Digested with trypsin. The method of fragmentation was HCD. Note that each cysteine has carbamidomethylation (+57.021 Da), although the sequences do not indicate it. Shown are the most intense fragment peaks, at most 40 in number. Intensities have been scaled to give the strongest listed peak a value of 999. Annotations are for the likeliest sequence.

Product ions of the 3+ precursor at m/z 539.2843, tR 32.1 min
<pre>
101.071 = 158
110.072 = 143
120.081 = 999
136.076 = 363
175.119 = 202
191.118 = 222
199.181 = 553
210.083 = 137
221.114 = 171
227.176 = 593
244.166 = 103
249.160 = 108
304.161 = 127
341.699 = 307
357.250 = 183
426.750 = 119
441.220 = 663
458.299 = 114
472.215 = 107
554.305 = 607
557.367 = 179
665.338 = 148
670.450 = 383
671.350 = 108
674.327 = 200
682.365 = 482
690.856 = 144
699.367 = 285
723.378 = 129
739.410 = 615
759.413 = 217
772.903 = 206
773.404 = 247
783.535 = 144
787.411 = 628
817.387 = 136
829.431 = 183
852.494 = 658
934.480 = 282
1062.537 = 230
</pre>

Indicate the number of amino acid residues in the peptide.
It contains 13 residues.

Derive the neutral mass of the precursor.
Evaluating 3 × (m/z − 1.00728) gives 1614.831 Da.

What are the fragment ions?
y1 175.119 | y2 304.161 | y3 441.220 | y3++ 221.114 | y4 554.305 | y5 682.365 | y6 829.431 | y11++ 699.367 | y12++ 772.903 | b6 674.327 | b7 787.411 | b8 934.480 | b9 1062.537 | y5-NH3 665.338 | y11-NH3++ 690.856 | a2 191.118 | a7 759.413 | imm. Q 101.071 | imm. H 110.072 | imm. F 120.081 | y12++ 13C 773.404

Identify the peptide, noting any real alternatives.
AFDRPSLFQIHER (confidence 99%)